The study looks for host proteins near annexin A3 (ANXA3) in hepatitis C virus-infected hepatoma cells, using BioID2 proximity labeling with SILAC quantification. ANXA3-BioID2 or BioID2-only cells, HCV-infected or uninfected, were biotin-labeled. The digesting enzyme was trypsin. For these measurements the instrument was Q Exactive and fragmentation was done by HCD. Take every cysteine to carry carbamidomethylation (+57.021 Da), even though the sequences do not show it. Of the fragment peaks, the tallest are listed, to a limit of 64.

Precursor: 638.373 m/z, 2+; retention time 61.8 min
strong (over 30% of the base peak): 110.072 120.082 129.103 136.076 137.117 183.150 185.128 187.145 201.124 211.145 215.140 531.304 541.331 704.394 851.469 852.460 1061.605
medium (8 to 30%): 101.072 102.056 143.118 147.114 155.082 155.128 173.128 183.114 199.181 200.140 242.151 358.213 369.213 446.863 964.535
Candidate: TLPLFYGSIVR[+10.0083] - 0.99
Modifications: a heavy SILAC label on R11 | Formula: C55[13C]6H96N10[15N]4O15 | Theoretical neutral mass: 1274.7262 Da | Cleavages seen: 6 of 10 | From protein: Structural maintenance of chromosomes flexible hinge domain-containing protein 1 (SMCHD1, A6NHR9) | Residues the ladder does not order: T1-L2, G7-V10
Assignments: 185.128 [y1]; 541.331 [y5]; 704.394 [y6]; 851.469 [y7]; 964.535 [y8]; 1061.605 [y9]; 531.304 [y9++]; 215.140 [b2]; 187.145 [a2]; 173.128 [int(SI-CO)]; 183.114 [int(SI-H2O)]; 183.150 [int(LP-CO)]; 201.124 [int(SI)]; 211.145 [int(LP)]; 358.213 [int(PLF)]; 120.082 [Imm-F]; 136.076 [Imm-Y]